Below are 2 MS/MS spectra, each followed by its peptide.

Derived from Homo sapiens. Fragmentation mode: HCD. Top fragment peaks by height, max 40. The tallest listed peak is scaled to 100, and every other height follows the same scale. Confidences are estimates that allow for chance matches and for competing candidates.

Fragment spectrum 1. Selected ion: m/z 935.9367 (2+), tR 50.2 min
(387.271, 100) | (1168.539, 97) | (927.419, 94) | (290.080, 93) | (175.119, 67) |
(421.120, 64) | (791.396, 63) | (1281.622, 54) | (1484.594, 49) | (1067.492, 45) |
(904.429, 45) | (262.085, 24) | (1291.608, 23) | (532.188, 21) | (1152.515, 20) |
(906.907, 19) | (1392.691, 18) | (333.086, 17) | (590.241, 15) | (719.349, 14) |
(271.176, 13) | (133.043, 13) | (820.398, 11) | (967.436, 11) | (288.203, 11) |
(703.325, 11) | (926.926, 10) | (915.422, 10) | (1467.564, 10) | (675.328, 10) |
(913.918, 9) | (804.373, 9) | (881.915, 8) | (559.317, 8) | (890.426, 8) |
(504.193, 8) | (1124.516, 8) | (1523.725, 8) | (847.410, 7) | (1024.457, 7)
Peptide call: (carb)-TGEMKITYGQC(cam)GDVLR
Reliability: fairly confident
Alternatives: none close
Assignments:
(387.271, 100) "y3" | (1168.539, 97) "y10" | (927.419, 94) "p-NH3++" | (290.080, 93) "?" | (175.119, 67) "y1" |
(421.120, 64) "?" | (791.396, 63) "?" | (1281.622, 54) "y11" | (1484.594, 49) "?" | (1067.492, 45) "y9" |
(904.429, 45) "y8" | (262.085, 24) "?" | (1291.608, 23) "?" | (532.188, 21) "?" | (1152.515, 20) "?" |
(906.907, 19) "?" | (1392.691, 18) "y12-NH3" | (333.086, 17) "int(C(cam)GD)" | (590.241, 15) "?" | (719.349, 14) "y6" |
(271.176, 13) "y2-NH3" | (133.043, 13) "imm C(cam)" | (820.398, 11) "?" | (967.436, 11) "?" | (288.203, 11) "y2" |
(703.325, 11) "?" | (926.926, 10) "?" | (915.422, 10) "?" | (1467.564, 10) "?" | (675.328, 10) "?" |
(913.918, 9) "?" | (804.373, 9) "?" | (881.915, 8) "?" | (559.317, 8) "y5" | (890.426, 8) "?" |
(504.193, 8) "?" | (1124.516, 8) "?" | (1523.725, 8) "y13-NH3" | (847.410, 7) "y7" | (1024.457, 7) "?"

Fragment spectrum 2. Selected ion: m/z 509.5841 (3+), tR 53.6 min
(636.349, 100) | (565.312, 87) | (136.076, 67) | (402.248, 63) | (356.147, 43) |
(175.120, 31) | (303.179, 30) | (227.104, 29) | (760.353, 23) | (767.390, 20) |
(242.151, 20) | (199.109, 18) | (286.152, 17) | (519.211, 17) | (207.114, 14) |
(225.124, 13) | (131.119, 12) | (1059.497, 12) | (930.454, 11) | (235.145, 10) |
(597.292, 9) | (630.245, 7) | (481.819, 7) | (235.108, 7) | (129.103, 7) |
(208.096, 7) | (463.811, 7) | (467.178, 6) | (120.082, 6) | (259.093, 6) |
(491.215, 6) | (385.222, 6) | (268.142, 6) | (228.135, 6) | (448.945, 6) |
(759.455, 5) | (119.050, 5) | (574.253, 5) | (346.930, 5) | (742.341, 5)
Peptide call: LQPEEYMAYVQR
Reliability: confident
Alternatives: none close
Assignments:
(636.349, 100) "y5" | (565.312, 87) "y4" | (136.076, 67) "imm Y" | (402.248, 63) "y3" | (356.147, 43) "int(PEE)" |
(175.120, 31) "y1" | (303.179, 30) "y2" | (227.104, 29) "int(PE)" | (760.353, 23) "b6" | (767.390, 20) "y6" |
(242.151, 20) "b2" | (199.109, 18) "int(PE-CO)" | (286.152, 17) "y2-NH3" | (519.211, 17) "int(PEEY)" | (207.114, 14) "int(AY-CO)" |
(225.124, 13) "b2-NH3" | (131.119, 12) "?" | (1059.497, 12) "y8" | (930.454, 11) "y7" | (235.145, 10) "?" |
(597.292, 9) "b5" | (630.245, 7) "?" | (481.819, 7) "?" | (235.108, 7) "int(AY)" | (129.103, 7) "?" |
(208.096, 7) "?" | (463.811, 7) "?" | (467.178, 6) "?" | (120.082, 6) "?" | (259.093, 6) "int(EE)" |
(491.215, 6) "?" | (385.222, 6) "y3-NH3" | (268.142, 6) "?" | (228.135, 6) "int(VQ)" | (448.945, 6) "?" |
(759.455, 5) "?" | (119.050, 5) "?" | (574.253, 5) "?" | (346.930, 5) "?" | (742.341, 5) "b6-H2O"